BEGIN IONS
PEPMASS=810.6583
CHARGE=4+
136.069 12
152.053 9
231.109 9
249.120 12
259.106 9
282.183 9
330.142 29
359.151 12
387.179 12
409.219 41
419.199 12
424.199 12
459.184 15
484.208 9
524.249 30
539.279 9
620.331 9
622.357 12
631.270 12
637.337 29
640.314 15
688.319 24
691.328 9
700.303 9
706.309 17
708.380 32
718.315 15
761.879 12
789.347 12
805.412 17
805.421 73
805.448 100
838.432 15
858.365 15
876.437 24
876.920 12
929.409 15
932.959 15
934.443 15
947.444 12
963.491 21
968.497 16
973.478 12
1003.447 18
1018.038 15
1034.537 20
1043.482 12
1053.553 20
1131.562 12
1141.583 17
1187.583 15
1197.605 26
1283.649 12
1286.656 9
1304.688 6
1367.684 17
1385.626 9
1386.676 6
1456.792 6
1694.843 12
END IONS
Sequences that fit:
1. EFAEATGIDSLAVAIGTAHGMYASAPALDFSR (0.90)
Modified residues: none
Calculated mass: 3238.5605 Da
Cleavages seen: 12 of 31
Protein match: D-tagatose-1,6-bisphosphate aldolase subunit GatY (gatY, Q8X4R2)
Residues whose order the peaks leave open: E1-G7, I8-V13, I15-H19, G20-M21, S24-A25, F30-R32
Annotation:
m/z 409.219: y3 +FSR
m/z 524.249: y4 +D
m/z 637.337: y5 +L
m/z 708.380: y6 +A
m/z 805.421: y7 +P
m/z 963.491: y9 +SA
m/z 1034.537: y10 +A
m/z 1197.605: y11 +Y
m/z 1385.626: y13 +GM
m/z 932.959: y18 2+
m/z 968.497: y19 2+ +A
m/z 706.309: b7
m/z 691.328: y6-NH3
m/z 259.106: b2-H2O
m/z 330.142: b3-H2O
m/z 459.184: b4-H2O
m/z 631.270: b6-H2O
m/z 1003.447: b10-H2O
m/z 1187.583: b12-H2O
m/z 1286.656: b13-H2O
m/z 249.120: a2
m/z 282.183: PAL internal

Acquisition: The sample material stems from Escherichia coli. Conditions of this sample: extract: phosphopeptide enrichment. The proteins were cleaved with trypsin. Measurements were performed with TripleTOF 5600 as the instrument.